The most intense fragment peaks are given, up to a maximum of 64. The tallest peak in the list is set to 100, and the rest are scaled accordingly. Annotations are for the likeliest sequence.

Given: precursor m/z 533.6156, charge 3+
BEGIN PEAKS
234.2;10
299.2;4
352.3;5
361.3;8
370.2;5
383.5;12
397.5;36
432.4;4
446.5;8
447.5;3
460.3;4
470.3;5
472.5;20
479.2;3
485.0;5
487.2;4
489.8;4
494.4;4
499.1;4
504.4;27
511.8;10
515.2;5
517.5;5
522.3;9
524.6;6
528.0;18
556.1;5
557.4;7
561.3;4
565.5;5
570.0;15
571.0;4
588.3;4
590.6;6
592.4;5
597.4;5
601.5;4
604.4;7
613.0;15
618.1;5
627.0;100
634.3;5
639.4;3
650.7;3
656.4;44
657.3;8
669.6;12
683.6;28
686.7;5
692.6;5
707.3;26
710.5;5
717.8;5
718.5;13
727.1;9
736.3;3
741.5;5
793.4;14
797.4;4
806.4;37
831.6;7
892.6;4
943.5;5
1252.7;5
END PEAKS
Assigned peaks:
  234.2 y2 +SK
  592.4 y5 +MNI
  707.3 y6 +D
  806.4 y7 +V
  943.5 y8 +H
  472.5 y8(2+)
  565.5 y10(2+) +SV
  470.3 b4
  557.4 b5 +S
  656.4 b6 +V
  793.4 b7 +H
  397.5 b7(2+)
  892.6 b8 +V
  504.4 b9(2+) +D
  570.0 b10(2+) +M
  1252.7 b11 +N
  627.0 b11(2+)
  683.6 b12(2+) +I
  727.1 b13(2+) +S
  639.4 b6-NH3
  528.0 precursor-H2O(3+)
  657.3 b6 isotope
ID: ARLESVHVDMNISK
How sure: 0.99
Elemental formula: C67H115N21O22S; Monoisotopic mass: 1597.8246 Da; Bond coverage: 10 of 13; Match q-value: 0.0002; Precursor neutral mass: 1597.825 Da; Stretches of unproven order: A1-E4

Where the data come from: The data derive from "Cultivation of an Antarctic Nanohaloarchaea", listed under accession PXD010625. Conditions of this sample: run type: fraction series; organism: Candidatus Nanohaloarchaeum antarcticus with Halorubrum lacusprofundi (enrichment co-culture); material: cells (whole cell protein extract); extract: SDS-PAGE gel slice, in-gel trypsin digest; fraction: gel slice 95-175 kDa. The peptides come from proteins digested with trypsin. Instrument: Orbitrap Fusion Lumos. Expect fragment mass errors of up to 0.5 m/z.